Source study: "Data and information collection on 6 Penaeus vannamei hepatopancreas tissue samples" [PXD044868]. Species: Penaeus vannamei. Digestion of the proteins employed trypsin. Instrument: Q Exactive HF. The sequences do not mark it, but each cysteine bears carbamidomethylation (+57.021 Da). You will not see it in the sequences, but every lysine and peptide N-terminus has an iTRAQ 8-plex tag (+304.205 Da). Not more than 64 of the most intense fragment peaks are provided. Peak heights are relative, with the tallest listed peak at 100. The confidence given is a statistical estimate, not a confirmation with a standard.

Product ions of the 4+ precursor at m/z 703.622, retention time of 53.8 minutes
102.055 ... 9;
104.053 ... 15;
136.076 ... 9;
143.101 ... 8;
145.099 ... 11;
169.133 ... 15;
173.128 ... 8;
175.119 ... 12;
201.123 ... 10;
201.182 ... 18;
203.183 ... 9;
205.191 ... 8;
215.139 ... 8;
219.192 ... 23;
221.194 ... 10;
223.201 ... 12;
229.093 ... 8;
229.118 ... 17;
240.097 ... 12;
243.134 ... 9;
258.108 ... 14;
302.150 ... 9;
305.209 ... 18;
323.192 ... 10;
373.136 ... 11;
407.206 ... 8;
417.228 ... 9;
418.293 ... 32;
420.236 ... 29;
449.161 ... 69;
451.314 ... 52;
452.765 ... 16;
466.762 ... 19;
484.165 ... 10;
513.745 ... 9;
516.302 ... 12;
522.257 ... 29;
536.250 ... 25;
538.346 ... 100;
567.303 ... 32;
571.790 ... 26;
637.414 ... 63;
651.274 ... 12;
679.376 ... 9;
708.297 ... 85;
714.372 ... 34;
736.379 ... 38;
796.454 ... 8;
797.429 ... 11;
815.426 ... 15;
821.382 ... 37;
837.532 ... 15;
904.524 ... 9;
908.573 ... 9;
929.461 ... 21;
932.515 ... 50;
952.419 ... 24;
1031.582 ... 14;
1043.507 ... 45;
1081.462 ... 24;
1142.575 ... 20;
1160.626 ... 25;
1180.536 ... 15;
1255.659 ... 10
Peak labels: {"102.055": "imm(E)", "305.209": "tag ion", "373.136": "int QED", "420.236": "b1", "451.314": "y1", "538.346": "y2", "567.303": "b2", "637.414": "y3", "714.372": "b3", "815.426": "b4", "837.532": "y5", "908.573": "y6", "929.461": "b5", "1043.507": "b6", "1142.575": "b7", "1255.659": "b8"}
Best hit: DFFTNNVLEQEDFATVVSK
ID confidence: 99%
PTMs: only the fixed ones | Molecular formula: C113[13C]14H195N29[15N]2O40 | Monoisotopic mass: 2810.4588 Da | Share of listed intensity explained: 35% | Stretches of unproven order: E9-F13, T15-V16